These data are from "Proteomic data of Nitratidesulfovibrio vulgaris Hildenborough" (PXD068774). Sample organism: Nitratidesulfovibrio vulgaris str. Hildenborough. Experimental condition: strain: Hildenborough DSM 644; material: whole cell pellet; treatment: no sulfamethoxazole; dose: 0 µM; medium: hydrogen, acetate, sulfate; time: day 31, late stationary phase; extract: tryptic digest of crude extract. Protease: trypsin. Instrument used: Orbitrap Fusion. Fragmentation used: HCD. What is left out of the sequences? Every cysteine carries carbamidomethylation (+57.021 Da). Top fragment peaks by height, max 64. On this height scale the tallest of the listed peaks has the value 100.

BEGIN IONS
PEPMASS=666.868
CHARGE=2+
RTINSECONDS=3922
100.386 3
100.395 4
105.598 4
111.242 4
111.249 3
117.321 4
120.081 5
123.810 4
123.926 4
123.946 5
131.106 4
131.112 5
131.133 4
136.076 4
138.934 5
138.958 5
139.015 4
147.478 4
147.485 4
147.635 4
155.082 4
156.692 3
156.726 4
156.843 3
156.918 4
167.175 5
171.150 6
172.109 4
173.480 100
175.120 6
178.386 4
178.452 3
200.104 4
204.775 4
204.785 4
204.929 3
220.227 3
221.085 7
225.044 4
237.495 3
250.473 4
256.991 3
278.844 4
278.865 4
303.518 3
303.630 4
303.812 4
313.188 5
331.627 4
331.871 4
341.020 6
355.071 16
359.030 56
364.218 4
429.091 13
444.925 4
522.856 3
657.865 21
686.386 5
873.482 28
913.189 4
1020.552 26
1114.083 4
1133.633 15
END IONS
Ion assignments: 120.081 imm. F; 172.109 a2; 175.120 y1; 200.104 b2; 313.188 b3; 657.865 precursor-H2O++; 873.482 y7; 1020.552 y8; 1133.633 y9
Candidate peptides:
1) QALFSEQQIIR	90%
PTMs: none | Monoisotopic mass: 1331.7197 Da | Explained intensity: 22% | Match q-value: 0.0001 | From protein: HAMP domain protein (DVUA0099, Q72WJ0) | Residues: 276-286 | Neutral mass: 1331.721 Da